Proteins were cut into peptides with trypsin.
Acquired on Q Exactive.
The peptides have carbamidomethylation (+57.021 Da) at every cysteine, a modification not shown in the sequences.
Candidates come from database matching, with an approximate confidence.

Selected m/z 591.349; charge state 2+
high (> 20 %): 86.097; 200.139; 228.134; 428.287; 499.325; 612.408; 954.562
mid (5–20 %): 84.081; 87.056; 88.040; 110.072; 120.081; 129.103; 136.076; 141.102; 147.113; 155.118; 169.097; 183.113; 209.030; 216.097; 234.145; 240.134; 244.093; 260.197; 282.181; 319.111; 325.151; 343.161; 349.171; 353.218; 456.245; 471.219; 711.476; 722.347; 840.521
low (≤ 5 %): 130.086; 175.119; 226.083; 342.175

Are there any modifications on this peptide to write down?
No modifications to list.

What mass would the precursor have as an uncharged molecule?
Neutral mass = 2 × (m/z − 1.00728) = 1180.683 Da.

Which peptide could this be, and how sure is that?
1) NINEVIAPALK (firm)

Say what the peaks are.
147.113: y1; 260.197: y2; 428.287: y4; 499.325: y5; 612.408: y6; 711.476: y7; 840.521: y8; 954.562: y9; 228.134: b2; 342.175: b3; 471.219: b4; 129.103: y1-H2O; 130.086: y1-NH3; 325.151: b3-NH3; 87.056: a1; 200.139: a2; 141.102: int. AP-CO; 169.097: int. AP; 216.097: int. NE-CO; 226.083: int. NE-H2O; 240.134: int. APA; 244.093: int. NE; 282.181: int. IAP; 343.161: int. NEV; 353.218: int. IAPA; 456.245: int. INEV; 84.081: immonium K-NH3; 86.097: immonium L/I

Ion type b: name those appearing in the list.
b2, b3 and b4.

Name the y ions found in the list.
y1, y2, y4, y5, y6, y7, y8 and y9.

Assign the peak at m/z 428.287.
Ion y4 is the peak at m/z 428.287: the last 4 residues (PALK), charge 1+.